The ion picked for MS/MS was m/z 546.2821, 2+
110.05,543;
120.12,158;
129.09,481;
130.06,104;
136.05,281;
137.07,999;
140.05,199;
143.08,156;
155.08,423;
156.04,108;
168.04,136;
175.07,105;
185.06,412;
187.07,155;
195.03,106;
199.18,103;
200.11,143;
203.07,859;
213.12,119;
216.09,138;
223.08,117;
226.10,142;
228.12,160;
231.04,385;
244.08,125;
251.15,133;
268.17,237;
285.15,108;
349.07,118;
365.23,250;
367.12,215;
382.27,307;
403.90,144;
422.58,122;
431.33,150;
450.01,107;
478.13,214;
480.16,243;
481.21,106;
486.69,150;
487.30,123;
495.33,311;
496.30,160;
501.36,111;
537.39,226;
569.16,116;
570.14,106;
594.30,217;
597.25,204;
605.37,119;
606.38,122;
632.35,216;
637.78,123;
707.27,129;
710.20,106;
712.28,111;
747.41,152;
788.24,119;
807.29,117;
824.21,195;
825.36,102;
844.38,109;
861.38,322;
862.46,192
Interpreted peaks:
155.08,y1
268.17,y2
382.27,y3
495.33,y4
632.35,y5
747.41,y6
861.38,y7
431.33,y7++
231.04,b2
597.25,b5
710.20,b6
137.07,y1-H2O
251.15,y2-NH3
844.38,y7-NH3
213.12,b2-H2O
807.29,b7-NH3
203.07,a2
365.23,y3-NH3 or y6-H2O++
537.39,p-H2O++
110.05,immonium H
862.46,y7 isotope
First choice: TENDHINLK[Label:13C(6)15N(2)]
Reliability: confident, 99%
PTMs: a heavy SILAC label on K9
Matched intensity: 49%
Source protein: Small ubiquitin-related modifier 3 (SUMO3, P55854)
Position in protein: 12-20
Protein's organism: Homo sapiens
Neutral mass: 1090.550 Da
Residues the ladder does not order: T1-E2

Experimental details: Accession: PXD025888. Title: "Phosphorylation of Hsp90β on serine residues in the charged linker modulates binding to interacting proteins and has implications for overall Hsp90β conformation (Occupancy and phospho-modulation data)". Organism: Homo sapiens. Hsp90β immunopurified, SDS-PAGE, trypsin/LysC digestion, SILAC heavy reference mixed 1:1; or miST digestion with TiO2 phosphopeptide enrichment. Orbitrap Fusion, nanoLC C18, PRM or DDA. The data come from Orbitrap Fusion. Fragment m/z values are accurate only to about 0.5.